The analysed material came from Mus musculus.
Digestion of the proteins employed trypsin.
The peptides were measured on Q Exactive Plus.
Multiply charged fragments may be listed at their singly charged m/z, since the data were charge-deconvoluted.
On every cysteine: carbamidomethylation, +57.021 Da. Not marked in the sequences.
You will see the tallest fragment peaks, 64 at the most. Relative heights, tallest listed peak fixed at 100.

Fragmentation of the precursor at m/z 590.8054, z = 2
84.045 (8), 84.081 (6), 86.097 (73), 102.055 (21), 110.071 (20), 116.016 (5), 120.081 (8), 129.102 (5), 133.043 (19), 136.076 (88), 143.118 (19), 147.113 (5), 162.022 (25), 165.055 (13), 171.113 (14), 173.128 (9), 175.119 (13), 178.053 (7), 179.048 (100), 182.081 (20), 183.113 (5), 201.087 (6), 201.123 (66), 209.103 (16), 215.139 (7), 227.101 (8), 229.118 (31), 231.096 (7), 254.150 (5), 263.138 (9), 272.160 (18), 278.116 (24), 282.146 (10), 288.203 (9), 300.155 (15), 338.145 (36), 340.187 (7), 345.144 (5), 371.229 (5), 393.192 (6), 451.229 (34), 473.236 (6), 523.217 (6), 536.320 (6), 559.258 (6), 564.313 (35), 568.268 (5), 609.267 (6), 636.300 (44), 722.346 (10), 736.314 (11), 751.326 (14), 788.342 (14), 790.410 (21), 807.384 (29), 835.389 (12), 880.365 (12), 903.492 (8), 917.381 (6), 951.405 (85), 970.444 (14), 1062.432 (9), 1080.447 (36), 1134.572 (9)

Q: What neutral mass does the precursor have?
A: 1179.596 Da, which is the difference m/z − 1.00728 multiplied by 2.

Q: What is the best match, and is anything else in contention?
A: AHEILPELVC (prob. 99%)

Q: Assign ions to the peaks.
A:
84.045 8 Imm-E-H2O
84.081 6 ?
86.097 73 Imm-L/I
102.055 21 Imm-E
110.071 20 Imm-H
116.016 5 ?
120.081 8 ?
129.102 5 ?
133.043 19 Imm-C(cam)
136.076 88 ?
143.118 19 ?
147.113 5 ?
162.022 25 ?
165.055 13 ?
171.113 14 ?
173.128 9 ?
175.119 13 ?
178.053 7 ?
179.048 100 y1+
182.081 20 ?
183.113 5 ?
201.087 6 ?
201.123 66 ?
209.103 16 b2+
215.139 7 ?
227.101 8 ?
229.118 31 ?
231.096 7 ?
254.150 5 ?
263.138 9 ?
272.160 18 ?
278.116 24 y2+
282.146 10 ?
288.203 9 ?
300.155 15 ?
338.145 36 b3+
340.187 7 internal LPE
345.144 5 ?
371.229 5 ?
393.192 6 ?
451.229 34 b4+
473.236 6 ?
523.217 6 ?
536.320 6 a5+
559.258 6 ?
564.313 35 b5+
568.268 5 ?
609.267 6 ?
636.300 44 ?
722.346 10 ?
736.314 11 ?
751.326 14 ?
788.342 14 ?
790.410 21 b7+
807.384 29 ?
835.389 12 ?
880.365 12 ?
903.492 8 b8+
917.381 6 ?
951.405 85 ?
970.444 14 ?
1062.432 9 ?
1080.447 36 ?
1134.572 9 ?

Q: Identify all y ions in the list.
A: y1 and y2.

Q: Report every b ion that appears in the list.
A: b2, b3, b4, b5, b7 and b8.